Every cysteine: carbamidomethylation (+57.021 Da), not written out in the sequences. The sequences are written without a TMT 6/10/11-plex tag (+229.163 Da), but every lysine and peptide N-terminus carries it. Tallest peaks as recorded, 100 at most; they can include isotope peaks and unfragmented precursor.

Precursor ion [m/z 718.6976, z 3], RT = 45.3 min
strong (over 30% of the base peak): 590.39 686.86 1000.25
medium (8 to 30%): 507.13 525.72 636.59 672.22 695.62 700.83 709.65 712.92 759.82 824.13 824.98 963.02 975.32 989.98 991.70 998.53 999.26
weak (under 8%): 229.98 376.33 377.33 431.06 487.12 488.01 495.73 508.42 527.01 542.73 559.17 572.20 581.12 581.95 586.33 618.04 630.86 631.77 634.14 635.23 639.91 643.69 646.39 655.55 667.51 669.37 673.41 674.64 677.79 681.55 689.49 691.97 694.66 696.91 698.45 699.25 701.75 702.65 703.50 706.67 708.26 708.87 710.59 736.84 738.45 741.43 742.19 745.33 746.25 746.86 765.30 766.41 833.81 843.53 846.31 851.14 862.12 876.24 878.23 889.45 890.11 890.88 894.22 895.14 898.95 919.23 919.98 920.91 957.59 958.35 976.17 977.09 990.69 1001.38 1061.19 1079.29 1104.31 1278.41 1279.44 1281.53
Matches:
- SNGALSSEEREEEMK - very high, 99%
Mods: only the fixed ones; Molecular formula: C82[13C]8H150N22[15N]2O34S; Calculated monoisotopic mass: 2153.0676 Da; Explained intensity: 32%; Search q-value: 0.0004; Taxon: Mus musculus; Measured neutral mass: 2153.071 Da
What each peak is: y2 507.13, y4 765.30, y5 894.22, y6²⁺ 525.72, y7²⁺ 590.39, y9²⁺ 698.45, y12²⁺ 833.81, b4 559.17, b5 672.22, b7 846.31, b8 975.32, b9 1104.31, b10²⁺ 630.86, b11²⁺ 695.62, b12²⁺ 759.82, b13²⁺ 824.13, precursor-H2O³⁺ 712.92, b5+i 673.41, y4+i 766.41, y5+i 895.14, b8+i 976.17

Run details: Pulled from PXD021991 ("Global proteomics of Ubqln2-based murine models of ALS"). Species listed for the study: Homo sapiens and Mus musculus. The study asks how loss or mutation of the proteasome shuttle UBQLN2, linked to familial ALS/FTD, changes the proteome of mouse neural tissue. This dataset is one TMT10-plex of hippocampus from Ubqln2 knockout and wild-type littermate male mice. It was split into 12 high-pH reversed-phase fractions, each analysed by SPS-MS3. Proteins were subjected to digestion with trypsin. Acquired with CID fragmentation. MS2 resolution: low (0.5 m/z tolerance).